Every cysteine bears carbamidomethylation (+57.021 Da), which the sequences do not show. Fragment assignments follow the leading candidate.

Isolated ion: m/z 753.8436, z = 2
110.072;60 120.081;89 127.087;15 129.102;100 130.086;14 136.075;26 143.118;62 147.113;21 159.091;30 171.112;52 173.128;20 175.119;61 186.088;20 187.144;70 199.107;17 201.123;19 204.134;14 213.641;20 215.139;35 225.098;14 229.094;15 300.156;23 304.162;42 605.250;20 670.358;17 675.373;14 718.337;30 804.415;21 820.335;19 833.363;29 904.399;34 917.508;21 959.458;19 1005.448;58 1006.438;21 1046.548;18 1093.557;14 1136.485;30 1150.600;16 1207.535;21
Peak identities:
- 175.119: y(1) +R
- 304.162: y(2) +E
- 605.250: y(5) +ADD
- 718.337: y(6) +I
- 833.363: y(7) +D
- 904.399: y(8) +A
- 1005.448: y(9) +T
- 1136.485: y(10) +M
- 1207.535: y(11) +A
- 171.112: b(2) +GL
- 300.156: b(3) +E
- 143.118: a(2)
Peptide call: GLEAMTADIADDER (confidence 0.99)
Precursor mass error: +3.9 ppm | Bonds covered: 10 of 13 | Source protein: DUF4773 domain-containing protein (DPMN_181113, A0A9D4DBQ6) | Precursor neutral mass: 1505.673 Da | Order not fixed by the main ion series: G1-L2, A10-D12

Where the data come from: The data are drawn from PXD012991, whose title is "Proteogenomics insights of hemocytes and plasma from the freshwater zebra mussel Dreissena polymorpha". The sample under study is from Dreissena polymorpha. Proteolysis was carried out with trypsin. Instrument of acquisition: Q Exactive.